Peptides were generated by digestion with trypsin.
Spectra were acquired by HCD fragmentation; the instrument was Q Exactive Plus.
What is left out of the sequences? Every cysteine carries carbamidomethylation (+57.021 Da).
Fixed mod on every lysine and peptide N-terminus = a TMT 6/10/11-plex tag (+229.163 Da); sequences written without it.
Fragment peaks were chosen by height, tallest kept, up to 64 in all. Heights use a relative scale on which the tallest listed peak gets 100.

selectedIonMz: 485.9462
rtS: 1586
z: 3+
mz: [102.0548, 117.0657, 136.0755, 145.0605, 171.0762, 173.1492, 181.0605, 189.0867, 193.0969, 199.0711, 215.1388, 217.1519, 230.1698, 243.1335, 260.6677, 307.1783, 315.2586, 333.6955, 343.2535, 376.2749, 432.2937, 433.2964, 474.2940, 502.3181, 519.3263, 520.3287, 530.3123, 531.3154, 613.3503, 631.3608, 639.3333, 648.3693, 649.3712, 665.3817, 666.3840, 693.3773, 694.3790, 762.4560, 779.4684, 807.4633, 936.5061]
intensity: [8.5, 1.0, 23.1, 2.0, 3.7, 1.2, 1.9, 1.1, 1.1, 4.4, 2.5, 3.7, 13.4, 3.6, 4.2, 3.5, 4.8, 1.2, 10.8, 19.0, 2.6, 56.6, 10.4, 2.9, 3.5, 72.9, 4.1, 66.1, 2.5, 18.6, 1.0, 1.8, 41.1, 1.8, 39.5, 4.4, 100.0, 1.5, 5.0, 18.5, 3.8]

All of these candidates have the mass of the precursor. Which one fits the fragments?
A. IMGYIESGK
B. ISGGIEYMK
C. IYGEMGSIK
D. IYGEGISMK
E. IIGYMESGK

Result: A, IMGYIESGK.

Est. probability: 0.99
Assignments:
m/z 102.0548: imm. E
m/z 117.0657: internal-SG-CO
m/z 136.0755: imm. Y
m/z 145.0605: internal-SG
m/z 215.1388: internal-IE-CO
m/z 217.1519: y2^2
m/z 230.1698: cleaved tag
m/z 243.1335: internal-IE
m/z 260.6677: y3^2
m/z 315.2586: a1
m/z 343.2535: b1
m/z 376.2749: y1
m/z 433.2964: y2
m/z 474.2940: b2
m/z 502.3181: y3-H2O
m/z 520.3287: y3
m/z 531.3154: b3
m/z 631.3608: y4-H2O
m/z 649.3712: y4
m/z 666.3840: a4
m/z 694.3790: b4
m/z 762.4560: y5
m/z 779.4684: a5
m/z 807.4633: b5
m/z 936.5061: b6